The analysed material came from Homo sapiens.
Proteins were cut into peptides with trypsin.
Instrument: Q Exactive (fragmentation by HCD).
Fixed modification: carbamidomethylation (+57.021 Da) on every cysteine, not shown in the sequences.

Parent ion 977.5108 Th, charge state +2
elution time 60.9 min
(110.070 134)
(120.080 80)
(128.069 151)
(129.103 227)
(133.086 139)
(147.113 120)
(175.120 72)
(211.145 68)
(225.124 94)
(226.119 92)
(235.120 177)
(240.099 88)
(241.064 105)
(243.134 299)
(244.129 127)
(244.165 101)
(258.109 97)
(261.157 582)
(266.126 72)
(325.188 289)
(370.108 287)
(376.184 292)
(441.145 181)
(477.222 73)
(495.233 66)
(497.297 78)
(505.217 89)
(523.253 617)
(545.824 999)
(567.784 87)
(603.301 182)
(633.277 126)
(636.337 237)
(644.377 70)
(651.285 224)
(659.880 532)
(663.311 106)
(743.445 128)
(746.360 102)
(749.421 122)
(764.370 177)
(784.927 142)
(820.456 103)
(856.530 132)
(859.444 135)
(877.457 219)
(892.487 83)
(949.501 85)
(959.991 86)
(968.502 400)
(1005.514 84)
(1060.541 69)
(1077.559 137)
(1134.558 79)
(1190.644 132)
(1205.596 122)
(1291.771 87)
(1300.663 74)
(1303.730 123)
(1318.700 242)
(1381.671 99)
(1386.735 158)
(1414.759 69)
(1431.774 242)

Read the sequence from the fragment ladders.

For precursor m/z 977.5108 and charge 2+: neutral mass 1953.007 Da.

Starting from water plus a proton (19.018), the y series reads from the C-terminus:
y1 147.113: +128.095 = K
y2 261.157: +114.044 = N
y3 376.184: +115.027 = D
y4 523.253: +147.069 = F
y5 636.337: +113.084 = L/I
y6 749.421: +113.084 = L/I
y7 820.456: +71.035 = A
y8 949.501: +129.045 = E
y9 1077.559: +128.058 = Q
y10 1190.644: +113.085 = L/I
y11 1303.730: +113.086 = L/I
Gap between the last y ion and the whole peptide (MH+): 650.28 = a stretch of undetermined residues

From a start of one proton (1.007), the b ions read from the N-terminal end:
b2 258.109: +257.102 = a gap that fits A + W, or C(+57.02) + P, or E + Q (order open)
b? 651.285: +393.176 = a stretch of undetermined residues
b? 764.370: +113.085 = L/I
b? 877.457: +113.087 = L/I
b? 1005.514: +128.057 = Q
b? 1134.558: +129.044 = E
b? 1205.596: +71.038 = A
b? 1431.774: +226.178 = a mass that would fit L/I + L/I

Combined: [257.102][393.176]LLQEALLFDNK. These steps give only the mass of each gap. Mass does not tell L from I, so L stands for either.

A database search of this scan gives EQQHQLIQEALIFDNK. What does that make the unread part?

The gap of 257.102 is EQ, calculated 257.101.
The gap of 393.176 is QHQ, calculated 393.176.
Its calculated mass is 1952.996 Da, and the precursor gives 1953.007.

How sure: 0.99
Marked peaks:
523.253	y4
261.157	y2
968.502	p-H2O 2+
376.184	y3
1431.774	b12
636.337	y5
129.103	y1-H2O
651.285	b5
877.457	b7
603.301	b10 2+
764.370	b6
784.927	y13 2+
1077.559	y9
859.444	b7-H2O
110.070	immonium H
1190.644	y10
244.129	y2-NH3
633.277	b5-H2O
1303.730	y11
1205.596	b10
749.421	y6
147.113	y1
820.456	y7
746.360	b6-H2O
258.109	b2
505.217	b4-H2O
240.099	b2-H2O
567.784	b9 2+
949.501	y8
1005.514	b8
120.080	immonium F
1134.558	b9
1300.663	b11-H2O
266.126	int(QH)
1060.541	y9-NH3